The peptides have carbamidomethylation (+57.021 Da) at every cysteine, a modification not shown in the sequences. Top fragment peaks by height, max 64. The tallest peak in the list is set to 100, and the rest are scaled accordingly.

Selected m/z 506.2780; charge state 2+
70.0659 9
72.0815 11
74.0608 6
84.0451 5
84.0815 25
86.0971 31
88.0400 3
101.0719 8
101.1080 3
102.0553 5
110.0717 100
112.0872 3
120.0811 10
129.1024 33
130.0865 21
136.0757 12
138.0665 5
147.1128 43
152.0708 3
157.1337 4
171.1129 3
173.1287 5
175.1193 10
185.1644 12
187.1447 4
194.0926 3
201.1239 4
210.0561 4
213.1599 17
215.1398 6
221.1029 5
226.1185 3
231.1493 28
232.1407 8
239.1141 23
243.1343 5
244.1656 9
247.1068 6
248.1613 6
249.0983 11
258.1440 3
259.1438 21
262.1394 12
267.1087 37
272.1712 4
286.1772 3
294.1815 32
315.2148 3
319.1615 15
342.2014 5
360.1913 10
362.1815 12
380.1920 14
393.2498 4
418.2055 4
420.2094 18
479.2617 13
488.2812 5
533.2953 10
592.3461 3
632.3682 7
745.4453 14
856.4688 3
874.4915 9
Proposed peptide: HEIVLTGDK
Confidence: high, 99%
Calculated monoisotopic mass: 1010.5397 Da
Mass error: +1.8 ppm
Bonds covered: 8 of 8
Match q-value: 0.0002
Neutral mass: 1010.541 Da
Order taken from the database: none
Interpreted peaks:
70.0659 9 unassigned
72.0815 11 V immonium
74.0608 6 T immonium
84.0451 5 E-H2O immonium
84.0815 25 K-NH3 immonium
86.0971 31 L/I immonium
88.0400 3 D immonium
101.0719 8 unassigned
101.1080 3 K immonium
102.0553 5 E immonium
110.0717 100 H immonium
112.0872 3 unassigned
120.0811 10 unassigned
129.1024 33 y(1)-H2O
130.0865 21 y(1)-NH3
136.0757 12 unassigned
138.0665 5 unassigned
147.1128 43 y(1)
152.0708 3 unassigned
157.1337 4 unassigned
171.1129 3 unassigned
173.1287 5 unassigned
175.1193 10 unassigned
185.1644 12 internal IV-CO
187.1447 4 internal LT-CO
194.0926 3 unassigned
201.1239 4 unassigned
210.0561 4 unassigned
213.1599 17 internal IV
215.1398 6 internal LT
221.1029 5 unassigned
226.1185 3 unassigned
231.1493 28 unassigned
232.1407 8 unassigned
239.1141 23 a(2)
243.1343 5 internal EI
244.1656 9 unassigned
247.1068 6 unassigned
248.1613 6 unassigned
249.0983 11 b(2)-H2O
258.1440 3 y(5)-H2O++
259.1438 21 unassigned
262.1394 12 y(2)
267.1087 37 b(2)
272.1712 4 unassigned
286.1772 3 unassigned
294.1815 32 unassigned
315.2148 3 unassigned
319.1615 15 y(3)
342.2014 5 internal EIV
360.1913 10 unassigned
362.1815 12 b(3)-H2O
380.1920 14 b(3)
393.2498 4 unassigned
418.2055 4 unassigned
420.2094 18 y(4)
479.2617 13 b(4)
488.2812 5 unassigned
533.2953 10 y(5)
592.3461 3 b(5)
632.3682 7 y(6)
745.4453 14 y(7)
856.4688 3 unassigned
874.4915 9 y(8)

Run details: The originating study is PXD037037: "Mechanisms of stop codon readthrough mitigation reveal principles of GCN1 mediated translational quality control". Species in the dataset: Caenorhabditis elegans and Homo sapiens. Enzyme used for proteolysis: trypsin. Fragmentation by HCD; spectra measured on Q Exactive HF.